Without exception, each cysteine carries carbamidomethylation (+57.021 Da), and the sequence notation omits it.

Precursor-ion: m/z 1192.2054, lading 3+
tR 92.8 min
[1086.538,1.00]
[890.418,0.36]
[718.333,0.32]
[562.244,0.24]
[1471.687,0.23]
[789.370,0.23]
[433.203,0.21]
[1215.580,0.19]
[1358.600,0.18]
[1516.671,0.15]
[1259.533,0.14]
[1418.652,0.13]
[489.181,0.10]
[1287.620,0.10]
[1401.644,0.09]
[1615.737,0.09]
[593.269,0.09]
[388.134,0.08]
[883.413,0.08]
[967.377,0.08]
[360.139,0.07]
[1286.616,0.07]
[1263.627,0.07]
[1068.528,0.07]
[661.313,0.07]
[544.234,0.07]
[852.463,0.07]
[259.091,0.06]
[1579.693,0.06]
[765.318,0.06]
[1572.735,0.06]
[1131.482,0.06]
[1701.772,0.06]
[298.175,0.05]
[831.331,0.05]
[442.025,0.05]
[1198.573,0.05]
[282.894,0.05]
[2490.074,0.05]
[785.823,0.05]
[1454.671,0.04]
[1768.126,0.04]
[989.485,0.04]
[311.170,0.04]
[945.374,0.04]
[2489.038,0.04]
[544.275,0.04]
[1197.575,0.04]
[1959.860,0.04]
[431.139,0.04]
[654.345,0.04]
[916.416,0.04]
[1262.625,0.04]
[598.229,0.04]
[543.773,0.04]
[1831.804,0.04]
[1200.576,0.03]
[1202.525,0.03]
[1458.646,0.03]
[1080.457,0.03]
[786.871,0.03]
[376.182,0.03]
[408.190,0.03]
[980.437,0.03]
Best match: GVSEEEEANKGEVITEEEVDDAEPVTAGVEGGDGK
Reliability: 0.99
Not ruled out: none close
Modified residues: none
Molecular formula: C146H232N38O66
Calculated monoisotopic mass: 3573.5966 Da
Error: -0.6 ppm
Bond coverage: 21 of 34
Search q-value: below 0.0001
Species: Sparus aurata
Neutral mass: 3573.594 Da
Residues the ladder does not order: G1-A8, K10-E12, G32-K35
Peak labels: 376.182: y4, 433.203: y5 +G, 562.244: y6 +E, 661.313: y7 +V, 718.333: y8 +G, 789.370: y9 +A, 890.418: y10 +T, 989.485: y11 +V, 1086.538: y12 +P, 543.773: y12 2+, 1215.580: y13 +E, 1286.616: y14 +A, 1401.644: y15 +D, 1516.671: y16 +D, 1615.737: y17 +V, 831.331: b8, 945.374: b9 +N, 1259.533: b12 +KGE, 1358.600: b13 +V, 1471.687: b14 +I, 1572.735: b15 +T, 786.871: b15 2+, 1701.772: b16 +E, 1959.860: b18 +EE, 980.437: b18 2+, 2489.038: b23, 544.234: y6-H2O, 1068.528: y12-H2O, 1197.575: y13-H2O, 1454.671: b14-NH3, 259.091: internal EE, 298.175: internal PVT, 360.139: internal TEE, 388.134: internal EEE, 431.139: internal DDAE, 489.181: internal TEEE, 544.275: y12 2+ isotope, 1198.573: y13-H2O isotope, 1287.620: y14 isotope

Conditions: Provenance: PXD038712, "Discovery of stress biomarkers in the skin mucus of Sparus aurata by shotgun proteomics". The biological material was derived from Sparus aurata. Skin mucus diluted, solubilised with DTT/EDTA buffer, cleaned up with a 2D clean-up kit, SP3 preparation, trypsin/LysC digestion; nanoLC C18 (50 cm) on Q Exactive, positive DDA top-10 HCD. Proteins were digested with trypsin. These spectra were measured on Q Exactive.